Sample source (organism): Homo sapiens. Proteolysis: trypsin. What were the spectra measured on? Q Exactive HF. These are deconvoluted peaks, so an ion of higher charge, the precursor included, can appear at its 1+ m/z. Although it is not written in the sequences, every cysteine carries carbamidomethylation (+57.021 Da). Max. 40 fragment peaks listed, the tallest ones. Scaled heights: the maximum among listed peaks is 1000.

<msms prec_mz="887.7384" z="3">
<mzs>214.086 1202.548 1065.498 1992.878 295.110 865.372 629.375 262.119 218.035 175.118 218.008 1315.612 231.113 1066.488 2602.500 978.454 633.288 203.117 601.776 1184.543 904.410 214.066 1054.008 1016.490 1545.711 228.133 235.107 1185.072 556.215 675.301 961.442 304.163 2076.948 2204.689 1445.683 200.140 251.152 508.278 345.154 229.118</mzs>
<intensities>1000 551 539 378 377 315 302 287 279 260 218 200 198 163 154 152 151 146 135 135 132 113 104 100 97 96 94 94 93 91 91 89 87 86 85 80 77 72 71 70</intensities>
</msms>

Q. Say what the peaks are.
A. 175.118 (y1), 228.133 (internal NI), 231.113 (b2-CH4SO), 262.119 (internal FN), 295.110 (b2), 304.163 (y2), 556.215 (b4), 601.776 (y9^2), 675.301 (y5), 865.372 (y6), 961.442 (y16^2), 978.454 (y7), 1065.498 (y8), 1184.543 (y9-H2O), 1202.548 (y9), 1315.612 (y10), 1545.711 (y12), 1992.878 (y17)

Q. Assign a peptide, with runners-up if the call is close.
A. FM[+15.9949]FNIADGGFTELHSLW[+3.9949]QNEER
Confidence in the match: 90%